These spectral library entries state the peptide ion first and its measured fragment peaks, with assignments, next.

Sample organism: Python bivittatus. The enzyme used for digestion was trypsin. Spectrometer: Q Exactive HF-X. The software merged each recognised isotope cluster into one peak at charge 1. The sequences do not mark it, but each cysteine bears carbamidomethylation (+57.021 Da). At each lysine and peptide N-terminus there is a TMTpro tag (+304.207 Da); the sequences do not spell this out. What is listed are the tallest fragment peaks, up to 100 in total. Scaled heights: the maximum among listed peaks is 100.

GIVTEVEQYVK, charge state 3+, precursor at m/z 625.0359
- 110.072 | 2
- 119.049 | 1
- 136.076 | 22 [immonium Y]
- 147.076 | 3
- 183.113 | 5 [internal-VT-H2O]
- 201.123 | 6 [internal-VT]
- 203.103 | 1 [internal-TE-CO]
- 211.108 | 2 [internal-EV-H2O]
- 212.103 | 1
- 213.087 | 6 [internal-TE-H2O]
- 223.071 | 1
- 229.118 | 10 [internal-EV]
- 230.170 | 6
- 231.098 | 8 [internal-TE]
- 232.177 | 1
- 233.180 | 2
- 235.144 | 4
- 240.098 | 13 [internal-EQ-H2O]
- 241.082 | 1
- 246.124 | 2
- 247.108 | 3
- 258.109 | 7 [internal-EQ]
- 264.134 | 3 [internal-QY-CO]
- 292.129 | 2 [internal-QY]
- 305.214 | 5 [intact tag]
- 312.155 | 1 [internal-VTE-H2O]
- 323.224 | 2
- 330.166 | 2 [internal-VTE]
- 357.177 | 3 [internal-VEQ]
- 358.140 | 2
- 362.236 | 6 [b1]
- 376.150 | 1
- 388.289 | 3
- 403.161 | 2
- 447.325 | 4 [a2]
- 450.317 | 2
- 451.320 | 80 [y1]
- 459.208 | 1 [internal-TEVE]
- 461.304 | 1
- 475.320 | 29 [b2]
- 546.394 | 3 [a3]
- 549.386 | 2
- 550.389 | 63 [y2]
- 573.386 | 1
- 574.389 | 42 [b3]
- 579.289 | 2
- 631.410 | 2
- 647.442 | 1 [a4]
- 657.425 | 44 [b4-H2O]
- 675.436 | 30 [b4]
- 713.452 | 30 [y3]
- 760.452 | 2
- 776.484 | 6 [a5]
- 786.468 | 34 [b5-H2O]
- 803.477 | 2
- 804.479 | 100 [b5]
- 823.500 | 6 [y4-H2O]
- 824.485 | 7 [y4-NH3]
- 841.510 | 7 [y4]
- 875.553 | 3 [a6]
- 885.538 | 2 [b6-H2O]
- 903.548 | 29 [b6]
- 935.517 | 3
- 952.543 | 2 [y5-H2O]
- 970.553 | 4 [y5]
- 1004.595 | 1 [a7]
- 1032.590 | 19 [b7]
- 1049.616 | 2
- 1160.649 | 6 [b8]
- 1323.712 | 3 [b9]
Reliability: confident, 99%

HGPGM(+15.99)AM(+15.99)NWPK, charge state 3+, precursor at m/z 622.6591
- 110.072 | 2 [immonium H]
- 138.055 | 1
- 155.081 | 1 [internal-GP]
- 159.092 | 11 [immonium W]
- 169.076 | 1
- 170.060 | 3
- 209.486 | 1
- 219.080 | 1 [internal-M(+15.99)A]
- 221.640 | 1 [b1++]
- 230.170 | 4
- 232.177 | 2
- 233.180 | 4
- 262.086 | 2 [internal-M(+15.99)N]
- 273.135 | 3
- 302.117 | 1 [internal-PGM(+15.99)]
- 305.214 | 8 [intact tag]
- 323.225 | 2
- 333.123 | 2 [internal-AM(+15.99)N]
- 359.138 | 1 [internal-GPGM(+15.99)]
- 366.177 | 1
- 368.707 | 7
- 387.234 | 2
- 388.288 | 5
- 414.279 | 9 [a1]
- 434.258 | 2
- 442.274 | 20 [b1]
- 451.320 | 19 [y1]
- 461.304 | 1
- 488.768 | 1
- 499.295 | 14 [b2]
- 513.212 | 1
- 547.370 | 3
- 548.373 | 100 [y2]
- 573.294 | 2
- 595.804 | 1
- 596.348 | 2 [b3]
- 625.376 | 1 [a4]
- 627.256 | 2
- 653.369 | 18 [b4]
- 660.423 | 1
- 708.412 | 5
- 717.425 | 2 [y3-NH3]
- 734.452 | 5 [y3]
- 736.407 | 3 [b5-CH4SO]
- 753.433 | 1
- 779.451 | 3
- 789.470 | 1
- 800.404 | 27 [b5]
- 807.444 | 10 [b6-CH4SO]
- 831.471 | 1 [y4-NH3]
- 843.447 | 7 [a6]
- 848.496 | 3 [y4]
- 871.441 | 20 [b6]
- 890.480 | 5
- 907.508 | 2
- 926.486 | 1
- 954.479 | 12 [b7-CH4SO]
- 959.501 | 1
- 971.505 | 2
- 1004.524 | 8
- 1018.477 | 9 [b7]
- 1023.501 | 5
- 1040.528 | 5
- 1050.510 | 1
- 1068.522 | 21 [b8-CH4SO]
- 1087.499 | 3
- 1104.525 | 3 [a8]
- 1127.569 | 2
- 1129.587 | 1
- 1132.520 | 12 [b8]
- 1162.610 | 2
- 1209.580 | 3
- 1226.606 | 5
- 1254.600 | 3 [b9-CH4SO]
- 1290.605 | 2
- 1545.890 | 3
- 1550.913 | 1
- 1555.924 | 2
- 1705.026 | 9
- 1709.039 | 12
- 1720.941 | 3
- 1784.943 | 2
- 1866.164 | 11
Reliability: confident, 99%